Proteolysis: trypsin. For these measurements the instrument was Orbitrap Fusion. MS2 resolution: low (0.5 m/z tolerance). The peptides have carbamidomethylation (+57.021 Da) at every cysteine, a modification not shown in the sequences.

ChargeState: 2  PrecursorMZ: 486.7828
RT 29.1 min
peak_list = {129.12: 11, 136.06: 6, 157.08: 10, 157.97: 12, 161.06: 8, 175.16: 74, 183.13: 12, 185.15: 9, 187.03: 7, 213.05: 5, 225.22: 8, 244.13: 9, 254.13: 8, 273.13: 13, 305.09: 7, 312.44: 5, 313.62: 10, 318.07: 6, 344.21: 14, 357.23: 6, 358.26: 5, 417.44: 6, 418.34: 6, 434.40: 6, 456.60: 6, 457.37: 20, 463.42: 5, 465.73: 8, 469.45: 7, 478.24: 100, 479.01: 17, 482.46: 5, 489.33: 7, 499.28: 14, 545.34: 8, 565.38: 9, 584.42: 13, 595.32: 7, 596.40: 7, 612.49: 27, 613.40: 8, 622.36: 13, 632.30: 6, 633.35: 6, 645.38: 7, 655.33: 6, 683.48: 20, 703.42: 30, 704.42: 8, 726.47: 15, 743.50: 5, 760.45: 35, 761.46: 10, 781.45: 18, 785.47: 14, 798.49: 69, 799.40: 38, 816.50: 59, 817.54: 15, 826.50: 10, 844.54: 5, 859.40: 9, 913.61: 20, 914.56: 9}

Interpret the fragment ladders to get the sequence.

The 2+ precursor at m/z 486.7828 corresponds to a neutral mass of 971.551 Da.

y-ion ladder, read starting at the C-terminus, from H2O plus a proton (19.018):
y1 175.16: +156.14 = R
y? 545.34: +370.18 = an open gap
y? 632.30: +86.96 = S
y? 703.42: +71.12 = A
y? 816.50: +113.08 = L/I
Between the last y ion and the whole peptide (MH+): 156.06 = R

With a proton (1.007) as the starting point, the b ladder from the N-terminus reads:
b? 499.28: +498.27 = an open gap
b? 612.49: +113.21 = L/I
b? 683.48: +70.99 = A
b? 798.49: +115.01 = D
From: last b ion; to: whole peptide (MH+ - H2O); difference: 156.06 = R

The complement of y 545.34 lies 71.05 from b 499.28: A

The matched sequence, RLASALADR, has a theoretical mass of 971.551 Da. Telling L from I takes more than these masses.

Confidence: confident, 99%
Peak labels:
478.24,parent-18^2
175.16,y1
798.49,b8
816.50,y8
799.40,b8 isotope
703.42,y7
612.49,b6
683.48,b7
781.45,b8-17
817.54,y8 isotope
499.28,b5
344.21,y3-17
584.42,a6
273.13,y2-17 or y5^2
129.12,a1
157.08,y1-18
613.40,b6 isotope
704.42,y7 isotope
545.34,y5
595.32,b6-17
632.30,y6